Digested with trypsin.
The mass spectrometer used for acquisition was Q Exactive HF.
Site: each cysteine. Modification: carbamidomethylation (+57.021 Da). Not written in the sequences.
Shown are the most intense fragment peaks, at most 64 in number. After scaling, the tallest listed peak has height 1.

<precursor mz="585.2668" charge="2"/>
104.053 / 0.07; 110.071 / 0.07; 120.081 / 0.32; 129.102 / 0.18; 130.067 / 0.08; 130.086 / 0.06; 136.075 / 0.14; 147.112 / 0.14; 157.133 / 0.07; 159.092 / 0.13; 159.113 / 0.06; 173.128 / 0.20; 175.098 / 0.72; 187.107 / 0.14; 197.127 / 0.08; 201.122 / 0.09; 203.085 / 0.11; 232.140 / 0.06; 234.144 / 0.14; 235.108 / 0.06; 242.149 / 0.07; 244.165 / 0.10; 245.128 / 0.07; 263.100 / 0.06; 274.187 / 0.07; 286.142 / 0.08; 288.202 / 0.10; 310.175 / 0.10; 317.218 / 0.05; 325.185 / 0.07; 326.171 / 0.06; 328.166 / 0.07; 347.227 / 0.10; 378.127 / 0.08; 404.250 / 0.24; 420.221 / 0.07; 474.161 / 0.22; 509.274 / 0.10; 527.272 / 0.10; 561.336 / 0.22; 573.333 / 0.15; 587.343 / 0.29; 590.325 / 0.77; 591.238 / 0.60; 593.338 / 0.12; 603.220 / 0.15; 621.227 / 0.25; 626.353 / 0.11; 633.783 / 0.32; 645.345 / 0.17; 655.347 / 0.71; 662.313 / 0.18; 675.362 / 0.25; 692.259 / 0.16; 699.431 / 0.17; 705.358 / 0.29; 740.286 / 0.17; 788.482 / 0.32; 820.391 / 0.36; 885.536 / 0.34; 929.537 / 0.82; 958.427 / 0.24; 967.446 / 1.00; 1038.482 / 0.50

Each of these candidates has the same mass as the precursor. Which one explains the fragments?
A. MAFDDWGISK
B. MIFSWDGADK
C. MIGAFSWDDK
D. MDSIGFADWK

A, peptide MAFDDWGISK.

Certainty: 99%
Assigned peaks: 104.053: imm(M), 120.081: imm(F), 129.102: y1-H2O, 130.086: y1-NH3, 147.112: y1, 159.092: imm(W), 203.085: b2, 234.144: y2, 347.227: y3, 378.127: int. FDD, 404.250: y4, 474.161: int. DDWG, 590.325: y5, 705.358: y6, 820.391: y7, 967.446: y8, 1038.482: y9